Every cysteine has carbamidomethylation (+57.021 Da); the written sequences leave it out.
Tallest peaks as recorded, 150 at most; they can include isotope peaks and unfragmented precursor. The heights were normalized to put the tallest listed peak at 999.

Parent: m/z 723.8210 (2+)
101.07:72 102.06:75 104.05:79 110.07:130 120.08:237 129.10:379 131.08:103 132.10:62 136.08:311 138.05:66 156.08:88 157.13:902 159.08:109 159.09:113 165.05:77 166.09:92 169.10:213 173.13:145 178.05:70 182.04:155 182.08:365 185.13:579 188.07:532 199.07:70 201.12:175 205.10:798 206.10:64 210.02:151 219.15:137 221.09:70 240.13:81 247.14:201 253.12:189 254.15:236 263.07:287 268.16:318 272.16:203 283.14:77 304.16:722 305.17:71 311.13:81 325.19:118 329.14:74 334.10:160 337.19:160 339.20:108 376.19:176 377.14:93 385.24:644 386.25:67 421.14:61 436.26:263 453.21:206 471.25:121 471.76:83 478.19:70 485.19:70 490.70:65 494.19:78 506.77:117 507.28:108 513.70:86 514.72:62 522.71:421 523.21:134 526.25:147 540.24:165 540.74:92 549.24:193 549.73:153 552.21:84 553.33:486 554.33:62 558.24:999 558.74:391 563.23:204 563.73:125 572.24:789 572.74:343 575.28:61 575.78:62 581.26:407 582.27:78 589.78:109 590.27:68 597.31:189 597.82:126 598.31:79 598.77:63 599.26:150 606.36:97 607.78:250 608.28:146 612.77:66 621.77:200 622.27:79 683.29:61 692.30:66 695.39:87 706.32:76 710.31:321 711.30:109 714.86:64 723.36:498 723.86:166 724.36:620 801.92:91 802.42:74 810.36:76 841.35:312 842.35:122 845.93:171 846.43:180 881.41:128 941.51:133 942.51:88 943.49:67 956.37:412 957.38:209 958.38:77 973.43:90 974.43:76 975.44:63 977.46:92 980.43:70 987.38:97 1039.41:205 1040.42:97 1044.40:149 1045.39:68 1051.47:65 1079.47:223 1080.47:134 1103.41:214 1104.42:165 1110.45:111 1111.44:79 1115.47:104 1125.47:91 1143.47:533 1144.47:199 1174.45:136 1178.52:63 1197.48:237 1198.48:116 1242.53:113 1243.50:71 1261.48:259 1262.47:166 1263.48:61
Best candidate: DM(ox)AKHGTDDGVVW
Confidence: 99%
Lower-ranked matches: -
Monoisotopic mass: 1445.6245 Da | Share of listed intensity explained: 25% | Bond coverage: 8 of 12 | Protein: Fibrinogen beta chain (FGB, P02675) | Residues: 455-467 | Species: Homo sapiens | Residues whose order the peaks leave open: D1-M2, K4-H5, G6-D8
Peak annotations: 205.10 is y1+; 304.16 is y2+; 575.28 is y5+; 263.07 is b2+; 334.10 is b3+; 599.26 is b5+; 987.38 is b9+; 494.19 is b9++; 1044.40 is b10+; 522.71 is b10++; 1143.47 is b11+; 572.24 is b11++; 1242.53 is b12+; 621.77 is b12++; 199.07 is b2-CH4SO+; 485.19 is b9-H2O++; 513.70 is b10-H2O++; 1079.47 is b11-CH4SO+; 1125.47 is b11-H2O+; 563.23 is b11-H2O++; 612.77 is b12-H2O++; 104.05 is immonium M; 110.07 is immonium H; 159.09 is immonium W; 206.10 is y1+ iso1; 305.17 is y2+ iso1; 523.21 is b10++ iso1; 563.73 is b11-H2O++ iso1; 572.74 is b11++ iso1; 622.27 is b12++ iso1; 1045.39 is b10+ iso1; 1080.47 is b11-CH4SO+ iso1; 1144.47 is b11+ iso1
Apparently also in the isolation window: ALSAM(ox)DMEQRDY (2+), giving 182.08 is y1+; 185.13 is b2+; 272.16 is b3+; 453.21 is y3+; 581.26 is y4+; 710.31 is y5+; 841.35 is y6+; 956.37 is y7+; 1103.41 is y8+; 1174.45 is y9+; 1261.48 is y10+

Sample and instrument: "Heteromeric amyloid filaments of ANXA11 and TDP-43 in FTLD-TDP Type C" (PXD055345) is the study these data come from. The sample derives from Homo sapiens. Recorded for this sample: material: prefrontal cortex, sarkosyl-insoluble filament extract; clinical group: FTLD-TDP type C; extract: sarkosyl-insoluble, chymotrypsin digest; fraction: 1. Enzyme used for proteolysis: chymotrypsin. Instrument: Q Exactive Plus; fragmentation: HCD.